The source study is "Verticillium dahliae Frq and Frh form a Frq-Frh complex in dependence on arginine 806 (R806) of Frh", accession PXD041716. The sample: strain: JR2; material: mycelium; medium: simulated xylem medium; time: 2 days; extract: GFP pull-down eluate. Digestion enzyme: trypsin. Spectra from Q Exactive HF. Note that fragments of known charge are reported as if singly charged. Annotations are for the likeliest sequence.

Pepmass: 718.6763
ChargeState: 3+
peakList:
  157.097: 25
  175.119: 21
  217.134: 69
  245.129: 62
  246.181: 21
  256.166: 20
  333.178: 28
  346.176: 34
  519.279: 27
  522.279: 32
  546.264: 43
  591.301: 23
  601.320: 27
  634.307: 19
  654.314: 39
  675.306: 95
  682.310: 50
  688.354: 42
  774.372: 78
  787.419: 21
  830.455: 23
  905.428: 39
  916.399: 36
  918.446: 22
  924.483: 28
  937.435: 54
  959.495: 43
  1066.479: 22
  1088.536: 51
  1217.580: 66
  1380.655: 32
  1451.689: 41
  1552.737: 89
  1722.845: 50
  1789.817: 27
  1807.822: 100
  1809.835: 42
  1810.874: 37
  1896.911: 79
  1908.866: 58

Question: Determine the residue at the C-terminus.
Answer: R (arginine).

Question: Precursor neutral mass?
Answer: The m/z less the proton mass (1.00728), all multiplied by 3, is 2153.007 Da.

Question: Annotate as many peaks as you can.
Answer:
ion	m/z
y(1) +R	175.119
y(4) +NQE	546.264
y(5) +E	675.306
y(6) +V	774.372
y(7) +Y	937.435
y(8) +E	1066.479
b(7)	830.455
b(8) +E	959.495
b(9) +E	1088.536
b(10) +E	1217.580
b(11) +Y	1380.655

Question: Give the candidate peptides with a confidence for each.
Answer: THDHLILEEEYVENQER, very high

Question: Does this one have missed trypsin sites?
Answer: Missed sites: 0.

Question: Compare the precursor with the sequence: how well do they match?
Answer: The computed m/z is 718.6748; the error is therefore +2.1 ppm.